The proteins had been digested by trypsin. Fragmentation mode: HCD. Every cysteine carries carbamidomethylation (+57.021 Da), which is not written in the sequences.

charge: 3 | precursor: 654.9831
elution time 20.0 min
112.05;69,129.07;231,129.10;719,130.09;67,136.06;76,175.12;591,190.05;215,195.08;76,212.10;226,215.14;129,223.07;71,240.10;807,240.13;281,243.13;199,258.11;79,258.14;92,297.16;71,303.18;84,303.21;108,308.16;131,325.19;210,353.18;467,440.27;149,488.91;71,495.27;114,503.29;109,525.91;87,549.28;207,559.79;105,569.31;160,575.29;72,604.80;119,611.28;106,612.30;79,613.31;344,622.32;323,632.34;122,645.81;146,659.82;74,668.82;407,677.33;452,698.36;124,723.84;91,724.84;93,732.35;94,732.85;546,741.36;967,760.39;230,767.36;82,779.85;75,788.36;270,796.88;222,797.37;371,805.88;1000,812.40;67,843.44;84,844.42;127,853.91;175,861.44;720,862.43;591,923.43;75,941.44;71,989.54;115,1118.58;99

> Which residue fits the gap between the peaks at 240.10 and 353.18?
The residue mass of leucine or isoleucine (L/I) is 113.08, which matches the gap of 113.08.

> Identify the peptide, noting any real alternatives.
(-17.03)-QQLEQQQRENEEHKR (confidence 99%)

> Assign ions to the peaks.
ion	m/z
y_1	175.12
y_2	303.21
y_3	440.27
y_4	569.31
y_5	698.36
y_6	812.40
y_7	941.44
y_8²⁺	549.28
y_9²⁺	613.31
y_10²⁺	677.33
y_11²⁺	741.36
y_12²⁺	805.88
y_13²⁺	862.43
y_13³⁺	575.29
b_2	240.10
b_3	353.18
y_7-H2O	923.43
y_9-NH3²⁺	604.80
y_10-NH3²⁺	668.82
y_11-H2O²⁺	732.35
y_11-NH3²⁺	732.85
y_12-H2O²⁺	796.88
y_12-NH3²⁺	797.37
y_13-NH3²⁺	853.91
b_2-NH3	223.07
a_2	212.10
a_3	325.19
int. LE-CO	215.14
int. LE	243.13
int. EQ	258.11